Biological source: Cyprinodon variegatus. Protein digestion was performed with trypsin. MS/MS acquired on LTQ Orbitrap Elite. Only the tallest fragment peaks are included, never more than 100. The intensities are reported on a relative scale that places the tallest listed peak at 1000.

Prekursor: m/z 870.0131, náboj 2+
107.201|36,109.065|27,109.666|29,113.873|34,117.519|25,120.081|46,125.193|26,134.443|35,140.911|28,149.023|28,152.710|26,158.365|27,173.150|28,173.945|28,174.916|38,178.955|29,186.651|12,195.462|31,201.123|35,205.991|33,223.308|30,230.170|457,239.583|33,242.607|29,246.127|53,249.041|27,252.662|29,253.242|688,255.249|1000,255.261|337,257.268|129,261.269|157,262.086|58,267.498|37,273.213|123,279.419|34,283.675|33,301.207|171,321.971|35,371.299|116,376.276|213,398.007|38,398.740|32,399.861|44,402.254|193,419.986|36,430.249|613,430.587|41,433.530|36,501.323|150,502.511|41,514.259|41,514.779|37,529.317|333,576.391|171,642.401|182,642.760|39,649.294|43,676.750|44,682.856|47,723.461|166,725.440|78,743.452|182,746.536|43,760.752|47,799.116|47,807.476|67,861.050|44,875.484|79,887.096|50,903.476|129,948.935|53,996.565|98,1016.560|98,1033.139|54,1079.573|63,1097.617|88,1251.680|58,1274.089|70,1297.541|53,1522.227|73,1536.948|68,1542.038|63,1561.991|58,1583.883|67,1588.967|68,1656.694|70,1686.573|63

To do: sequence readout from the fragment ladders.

The precursor sits at m/z 870.0131 with charge 2+, so the neutral mass is 1738.012 Da.

y ladder from the C-terminus, baseline water + proton = 19.018:
y1 376.276: +357.258 = K(+229.16)
y3 576.391: +200.115 = possibly L/I + S, or T + V
y4 723.461: +147.070 = F
y6 996.565: +273.104 = possibly C(+57.02) + L/I, or S + W
y7 1097.617: +101.052 = T
The whole peptide (MH+) lies 641.40 above the last y ion, matching an unresolved gap

We read the b series from the N-terminus, starting from a proton (1.007):
b1 301.207: +300.200 = A with the terminal +229.16
b2 430.249: +129.042 = E
b3 529.317: +99.068 = V
b4 642.401: +113.084 = L/I
b5 743.452: +101.051 = T
b6 903.476: +160.024 = C(+57.02)
b7 1016.560: +113.084 = L/I

Result: (+229.16)-AEVLTC(+57.02)LF(200.115 Da)K(+229.16), incomplete where a mass is shown. Mass does not tell L from I, so L stands for either.

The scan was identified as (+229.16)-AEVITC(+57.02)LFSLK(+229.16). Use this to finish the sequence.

SL accounts for the 200.115 gap (calc. 200.116).
Its calculated mass is 1738.010 Da, and the precursor gives 1738.012.

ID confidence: very high, 99%
Fragment assignments:
mz,ion
376.276,y1
576.391,y3
723.461,y4
996.565,y6
1097.617,y7
301.207,b1
430.249,b2
529.317,b3
642.401,b4
743.452,b5
903.476,b6
1016.560,b7
725.440,b5-H2O
273.213,a1
402.254,a2
501.323,a3
875.484,a6
120.081,immonium F
230.170,intact tag